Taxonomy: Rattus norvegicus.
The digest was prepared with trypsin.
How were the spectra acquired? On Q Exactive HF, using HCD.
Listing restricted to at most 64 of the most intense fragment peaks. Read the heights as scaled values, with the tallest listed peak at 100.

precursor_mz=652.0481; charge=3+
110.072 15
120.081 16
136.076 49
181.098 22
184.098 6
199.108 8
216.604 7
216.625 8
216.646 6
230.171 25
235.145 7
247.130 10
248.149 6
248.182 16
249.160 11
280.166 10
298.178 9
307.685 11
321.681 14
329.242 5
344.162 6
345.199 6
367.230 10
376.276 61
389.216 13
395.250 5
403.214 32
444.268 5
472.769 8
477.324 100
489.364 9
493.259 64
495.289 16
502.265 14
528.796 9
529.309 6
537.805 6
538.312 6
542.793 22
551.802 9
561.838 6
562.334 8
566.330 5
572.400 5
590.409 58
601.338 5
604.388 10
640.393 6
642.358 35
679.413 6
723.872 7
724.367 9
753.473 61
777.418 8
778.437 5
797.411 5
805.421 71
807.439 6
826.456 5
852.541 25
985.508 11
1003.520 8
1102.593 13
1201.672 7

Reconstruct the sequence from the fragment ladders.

In neutral form, the 3+ precursor at m/z 652.0481 has a mass of 1953.122 Da.

Beginning at water plus a proton (19.018), read the y ions from the C-terminus:
y1 376.276: +357.258 = K(+229.16)
y2 477.324: +101.048 = T
y3 590.409: +113.085 = L/I
y4 753.473: +163.064 = Y
y5 852.541: +99.068 = V
MH+ minus the last y ion: 1101.59 = an unread stretch

b fragments, read from the N-terminus, starting with one proton (1.007):
b1 367.230: +366.223 = H with the terminal +229.16
b2 495.289: +128.059 = Q
b3 642.358: +147.069 = F
b4 805.421: +163.063 = Y
b6 1003.520: +198.099 = possibly P + T
b7 1102.593: +99.073 = V

That gives [TMT6plex]-HQFY<198.099>VVYLTK[TMT6plex]; these steps do not settle the rest. Any L could be I.

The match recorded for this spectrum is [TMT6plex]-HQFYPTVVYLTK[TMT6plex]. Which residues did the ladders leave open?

- PT: calculated 198.100, observed 198.099
Peptide mass: 1953.113 Da (calculated).

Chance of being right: 0.99
Identified fragments:
mz,ion
110.072,H immonium
120.081,F immonium
136.076,Y immonium
181.098,int PT-H2O
199.108,int PT
230.171,tag ion
248.149,b2++
280.166,int PTV-H2O
298.178,int PTV
321.681,b3++
367.230,b1
376.276,y1
403.214,b4++
477.324,y2
493.259,b6-H2O++
495.289,b2
502.265,b6++
542.793,b7-H2O++
551.802,b7++
572.400,y3-H2O
590.409,y3
601.338,b8++
642.358,b3
753.473,y4
805.421,b4
852.541,y5
985.508,b6-H2O
1003.520,b6
1102.593,b7